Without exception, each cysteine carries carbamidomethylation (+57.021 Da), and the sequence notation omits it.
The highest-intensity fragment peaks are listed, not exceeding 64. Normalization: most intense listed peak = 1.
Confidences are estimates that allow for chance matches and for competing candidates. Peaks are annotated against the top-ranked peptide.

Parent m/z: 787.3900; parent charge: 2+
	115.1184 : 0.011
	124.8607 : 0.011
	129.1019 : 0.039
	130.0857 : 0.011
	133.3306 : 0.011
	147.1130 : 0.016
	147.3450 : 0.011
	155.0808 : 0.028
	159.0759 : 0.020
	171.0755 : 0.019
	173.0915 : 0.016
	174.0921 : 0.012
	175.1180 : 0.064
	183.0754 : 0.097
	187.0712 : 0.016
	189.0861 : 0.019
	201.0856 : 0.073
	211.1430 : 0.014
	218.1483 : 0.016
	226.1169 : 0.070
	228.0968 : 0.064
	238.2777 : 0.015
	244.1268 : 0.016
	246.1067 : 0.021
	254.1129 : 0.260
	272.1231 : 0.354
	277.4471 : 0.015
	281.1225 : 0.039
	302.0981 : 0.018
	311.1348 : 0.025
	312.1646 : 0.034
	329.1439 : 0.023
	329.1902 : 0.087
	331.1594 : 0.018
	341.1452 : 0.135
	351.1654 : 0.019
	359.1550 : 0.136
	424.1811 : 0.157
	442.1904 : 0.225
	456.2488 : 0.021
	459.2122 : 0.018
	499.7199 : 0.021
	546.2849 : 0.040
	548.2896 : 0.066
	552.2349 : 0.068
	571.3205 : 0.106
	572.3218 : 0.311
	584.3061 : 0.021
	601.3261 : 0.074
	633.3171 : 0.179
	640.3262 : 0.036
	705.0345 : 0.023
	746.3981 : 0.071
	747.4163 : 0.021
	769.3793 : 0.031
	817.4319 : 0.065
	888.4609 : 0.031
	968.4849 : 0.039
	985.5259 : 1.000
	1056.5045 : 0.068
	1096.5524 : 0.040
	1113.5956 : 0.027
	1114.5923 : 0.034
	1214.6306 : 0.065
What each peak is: 985.5259 y10, 633.3171 y6, 746.3981 y7, 548.2896 y11-H2O²⁺, 817.4319 y8, 1214.6306 y12, 228.0968 internal-SAS-H2O, 546.2849 y5, 1096.5524 y11-NH3, 129.1019 y1-H2O, 1114.5923 y11 M+1, 888.4609 y9, 1113.5956 y11, 311.1348 internal-AEQ-H2O, 329.1439 internal-AEQ, 246.1067 internal-SAS, 218.1483 y2, 147.1130 y1, 130.0857 y1-NH3
Potential peptides:
- [Carbamyl]-ASASTQPAALSAEQAK (high, 99%)
Chemical formula: C64H108N20O26 | Mass error: -5.7 ppm | Share of listed intensity explained: 39% | Bond coverage: 10 of 15 | Source protein: Protein C10 (C12orf57, Q99622) | Protein positions: 2-17 | Stretches of unproven order: A1-S4, A12-Q14

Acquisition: Species sampled: Homo sapiens. The digest was prepared with trypsin. The fragments were produced by HCD.